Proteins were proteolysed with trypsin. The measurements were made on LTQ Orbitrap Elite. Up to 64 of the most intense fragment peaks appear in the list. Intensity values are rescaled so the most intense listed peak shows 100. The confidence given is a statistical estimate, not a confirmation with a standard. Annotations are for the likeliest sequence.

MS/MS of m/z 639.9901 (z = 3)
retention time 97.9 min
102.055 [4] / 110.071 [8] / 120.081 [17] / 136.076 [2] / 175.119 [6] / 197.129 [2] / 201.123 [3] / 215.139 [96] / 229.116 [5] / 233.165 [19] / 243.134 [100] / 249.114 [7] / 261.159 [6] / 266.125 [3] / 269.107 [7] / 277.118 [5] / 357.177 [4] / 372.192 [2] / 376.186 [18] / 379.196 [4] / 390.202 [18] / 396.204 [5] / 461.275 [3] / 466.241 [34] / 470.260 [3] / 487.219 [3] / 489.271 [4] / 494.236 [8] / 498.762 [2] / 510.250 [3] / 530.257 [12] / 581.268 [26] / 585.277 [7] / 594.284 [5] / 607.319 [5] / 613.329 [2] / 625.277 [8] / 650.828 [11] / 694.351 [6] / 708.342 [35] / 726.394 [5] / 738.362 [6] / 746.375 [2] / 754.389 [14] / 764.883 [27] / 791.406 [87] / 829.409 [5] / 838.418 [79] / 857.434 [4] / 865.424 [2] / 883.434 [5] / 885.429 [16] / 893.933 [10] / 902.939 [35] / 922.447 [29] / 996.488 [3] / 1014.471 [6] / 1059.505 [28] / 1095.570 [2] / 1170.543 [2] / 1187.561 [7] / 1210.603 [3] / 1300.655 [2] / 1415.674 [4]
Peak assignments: 102.055 imm E | 110.071 imm H | 120.081 imm F | 136.076 imm Y | 175.119 y1 | 215.139 a2 | 233.165 internal FI-CO | 243.134 b2 | 261.159 internal FI | 266.125 internal QH | 269.107 internal HM | 277.118 internal EF | 357.177 internal DLQ | 372.192 b3-H2O | 376.186 internal FID | 390.202 b3 | 396.204 y7^2 | 466.241 y4 | 470.260 internal IDLQ | 489.271 internal FIDL | 494.236 internal DLQH | 498.762 b8^2 | 510.250 internal LQHM | 530.257 y9^2 | 581.268 y5 | 594.284 y10^2 | 650.828 y11^2 | 694.351 y6 | 708.342 y12^2 | 746.375 b13-H2O^2 | 764.883 y13^2 | 791.406 y7 | 829.409 y14-H2O^2 | 838.418 y14^2 | 893.933 y15-H2O^2 | 902.939 y15^2 | 922.447 y8 | 1059.505 y9 | 1170.543 y10-NH3 | 1187.561 y10 | 1300.655 y11 | 1415.674 y12
Call: IEFIDLQHMPLN[+0.9840]GYAR (0.50); IEFIDIQHMPLN[+0.9840]GYAR (0.50)